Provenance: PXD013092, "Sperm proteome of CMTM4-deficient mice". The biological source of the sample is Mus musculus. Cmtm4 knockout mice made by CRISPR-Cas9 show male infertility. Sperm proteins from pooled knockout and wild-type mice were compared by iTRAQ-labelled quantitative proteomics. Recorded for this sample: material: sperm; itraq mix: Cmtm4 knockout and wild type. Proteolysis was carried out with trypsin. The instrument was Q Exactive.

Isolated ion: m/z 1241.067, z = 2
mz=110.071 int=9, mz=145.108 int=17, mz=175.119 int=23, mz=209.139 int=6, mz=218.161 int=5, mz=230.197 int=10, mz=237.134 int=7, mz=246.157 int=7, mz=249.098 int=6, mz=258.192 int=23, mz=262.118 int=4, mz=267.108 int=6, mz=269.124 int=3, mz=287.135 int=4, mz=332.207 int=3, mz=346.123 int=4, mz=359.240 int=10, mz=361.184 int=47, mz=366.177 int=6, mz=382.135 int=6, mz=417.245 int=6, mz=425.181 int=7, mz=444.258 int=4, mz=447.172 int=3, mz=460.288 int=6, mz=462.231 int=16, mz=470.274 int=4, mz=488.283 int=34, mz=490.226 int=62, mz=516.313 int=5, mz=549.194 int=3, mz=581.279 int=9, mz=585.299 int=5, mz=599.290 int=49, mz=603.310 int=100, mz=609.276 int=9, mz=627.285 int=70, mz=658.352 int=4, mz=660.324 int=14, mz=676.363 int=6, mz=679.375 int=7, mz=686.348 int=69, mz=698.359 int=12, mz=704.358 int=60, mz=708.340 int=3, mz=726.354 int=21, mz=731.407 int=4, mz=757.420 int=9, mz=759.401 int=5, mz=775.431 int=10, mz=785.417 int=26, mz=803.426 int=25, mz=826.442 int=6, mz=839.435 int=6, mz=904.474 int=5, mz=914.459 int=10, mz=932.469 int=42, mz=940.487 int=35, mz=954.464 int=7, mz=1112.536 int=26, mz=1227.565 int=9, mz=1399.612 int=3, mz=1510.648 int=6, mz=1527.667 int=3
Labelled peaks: 175.119 is y(1) +R, 417.245 is y(3) +IE, 516.313 is y(4) +V, 679.375 is y(5) +Y, 826.442 is y(6) +F, 940.487 is y(7) +N, 1112.536 is y(9) +GD, 1227.565 is y(10) +D, 1399.612 is y(12) +GD, 1527.667 is y(13) +Q, 246.157 is b(1) +(itraq4)-T, 361.184 is b(2) +D, 490.226 is b(3) +E, 627.285 is b(4) +H, 726.354 is b(5) +V, 839.435 is b(6) +I, 954.464 is b(7) +D, 287.135 is y(2)-NH3, 1510.648 is y(13)-NH3, 609.276 is b(4)-H2O, 708.340 is b(5)-H2O, 218.161 is a(1), 462.231 is a(3), 599.290 is a(4), 698.359 is a(5), 366.177 is int(EHV), 382.135 is int(DEH), 425.181 is int(NFY), 110.071 is Imm-H, 145.108 is intact tag
Shortlist:
#1 (itraq4)-TDEHVIDQGDDGDNFYVIER - 0.99
Calculated monoisotopic mass: 2480.1214 Da
Explained intensity: 48%
Protein match: cAMP-dependent protein kinase type II-alpha regulatory subunit (Prkar2a, P12367)
Stretches of unproven order: G9-D10, G12-D13, I18-E19